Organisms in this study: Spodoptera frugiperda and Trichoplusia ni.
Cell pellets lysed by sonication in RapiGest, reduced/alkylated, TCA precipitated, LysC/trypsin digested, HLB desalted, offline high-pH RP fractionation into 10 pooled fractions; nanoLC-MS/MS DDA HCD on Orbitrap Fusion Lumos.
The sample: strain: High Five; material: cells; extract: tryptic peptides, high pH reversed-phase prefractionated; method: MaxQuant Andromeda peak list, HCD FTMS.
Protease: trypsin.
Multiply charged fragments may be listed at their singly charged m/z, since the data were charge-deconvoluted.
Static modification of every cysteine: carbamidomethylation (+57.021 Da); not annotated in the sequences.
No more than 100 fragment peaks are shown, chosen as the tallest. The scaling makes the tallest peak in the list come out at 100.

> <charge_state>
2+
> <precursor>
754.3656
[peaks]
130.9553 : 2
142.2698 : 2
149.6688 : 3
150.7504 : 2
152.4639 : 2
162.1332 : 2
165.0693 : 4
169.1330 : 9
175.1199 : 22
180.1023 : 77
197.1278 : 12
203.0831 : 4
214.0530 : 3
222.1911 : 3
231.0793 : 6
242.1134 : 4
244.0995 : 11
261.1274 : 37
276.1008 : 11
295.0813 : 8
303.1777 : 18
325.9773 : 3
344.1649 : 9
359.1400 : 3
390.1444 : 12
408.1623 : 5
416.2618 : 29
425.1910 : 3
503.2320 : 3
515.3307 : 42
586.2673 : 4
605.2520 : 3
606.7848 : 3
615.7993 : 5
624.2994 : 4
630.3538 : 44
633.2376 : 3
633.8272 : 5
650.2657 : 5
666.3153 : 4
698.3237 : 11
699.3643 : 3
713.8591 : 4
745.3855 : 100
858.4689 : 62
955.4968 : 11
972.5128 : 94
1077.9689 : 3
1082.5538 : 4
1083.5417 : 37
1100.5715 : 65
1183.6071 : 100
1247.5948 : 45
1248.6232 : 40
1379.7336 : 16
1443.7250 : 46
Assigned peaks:
* 175.1199 = y1
* 197.1278 = b2-CH4SO
* 261.1274 = b2
* 276.1008 = int(M[+15.9949]Q)
* 303.1777 = y2
* 344.1649 = b3-CH4SO
* 390.1444 = int(M[+15.9949]QN)
* 408.1623 = b3
* 416.2618 = y3
* 503.2320 = int(M[+15.9949]QNI)
* 515.3307 = y4
* 586.2673 = b5-CH4SO
* 615.7993 = y10-NH3²⁺
* 630.3538 = y5
* 633.2376 = b5-NH3
* 650.2657 = b5
* 745.3855 = y6
* 858.4689 = y7
* 972.5128 = y8
* 1082.5538 = y9-H2O
* 1083.5417 = y9-NH3
* 1100.5715 = y9
* 1183.6071 = y10-CH4SO
Proposed peptide: IM[+15.9949]M[+15.9949]QNIDDVLQR
Probability: 99%
Monoisotopic mass: 1506.7170 Da; Precursor mass error: -0.3 ppm; Share of listed intensity explained: 68%; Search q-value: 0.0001; Observed mass: 1506.717 Da; Order not fixed by the main ion series: I1-M2